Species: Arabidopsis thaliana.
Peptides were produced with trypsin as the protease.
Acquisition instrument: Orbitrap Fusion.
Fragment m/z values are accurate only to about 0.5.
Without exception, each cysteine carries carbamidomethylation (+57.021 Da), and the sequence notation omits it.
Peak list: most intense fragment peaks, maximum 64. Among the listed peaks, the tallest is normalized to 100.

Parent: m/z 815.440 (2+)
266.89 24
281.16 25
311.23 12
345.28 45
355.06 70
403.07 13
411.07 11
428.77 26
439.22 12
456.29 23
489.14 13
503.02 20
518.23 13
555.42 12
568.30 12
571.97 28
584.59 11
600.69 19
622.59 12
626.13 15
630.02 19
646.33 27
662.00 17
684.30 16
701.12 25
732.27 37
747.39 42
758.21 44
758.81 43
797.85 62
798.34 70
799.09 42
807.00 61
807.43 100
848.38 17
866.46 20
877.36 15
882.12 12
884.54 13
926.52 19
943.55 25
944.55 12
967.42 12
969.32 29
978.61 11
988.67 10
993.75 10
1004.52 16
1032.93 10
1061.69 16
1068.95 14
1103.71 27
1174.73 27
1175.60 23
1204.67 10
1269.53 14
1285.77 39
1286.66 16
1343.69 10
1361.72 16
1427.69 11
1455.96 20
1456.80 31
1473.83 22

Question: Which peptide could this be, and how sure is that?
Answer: RLGEAVKECLEAVR (firm)

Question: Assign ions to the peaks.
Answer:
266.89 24 ?
281.16 25 ?
311.23 12 ?
345.28 45 y3+
355.06 70 ?
403.07 13 ?
411.07 11 ?
428.77 26 ?
439.22 12 b4-NH3+
456.29 23 b4+
489.14 13 ?
503.02 20 y8++
518.23 13 ?
555.42 12 ?
568.30 12 ?
571.97 28 ?
584.59 11 ?
600.69 19 ?
622.59 12 ?
626.13 15 ?
630.02 19 ?
646.33 27 ?
662.00 17 ?
684.30 16 ?
701.12 25 ?
732.27 37 ?
747.39 42 y6+
758.21 44 ?
758.81 43 ?
797.85 62 ?
798.34 70 ?
799.09 42 ?
807.00 61 ?
807.43 100 precursor-NH3++
848.38 17 ?
866.46 20 b8-NH3+
877.36 15 ?
882.12 12 ?
884.54 13 ?
926.52 19 ?
943.55 25 ?
944.55 12 ?
967.42 12 ?
969.32 29 ?
978.61 11 ?
988.67 10 ?
993.75 10 ?
1004.52 16 y8+
1032.93 10 ?
1061.69 16 ?
1068.95 14 ?
1103.71 27 y9+
1174.73 27 y10+
1175.60 23 y10+ isotope
1204.67 10 ?
1269.53 14 ?
1285.77 39 b11+
1286.66 16 ?
1343.69 10 y12-NH3+
1361.72 16 ?
1427.69 11 ?
1455.96 20 ?
1456.80 31 y13-NH3+
1473.83 22 y13+

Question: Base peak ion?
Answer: What appears at m/z 807.43 is precursor-NH3++, namely the whole peptide after loss of ammonia.

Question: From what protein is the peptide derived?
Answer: Inactive TPR repeat-containing thioredoxin TTL3 (TTL3, Q9SIN1), residues 269 to 282 (not unique: other genes encoding it, 2).

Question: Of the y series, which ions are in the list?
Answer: y3, y6, y8, y9, y10 and y13.

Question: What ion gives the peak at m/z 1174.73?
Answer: The peak at m/z 1174.73 is the ion y10+, which here means the last 10 residues (AVKECLEAVR), charge 1+.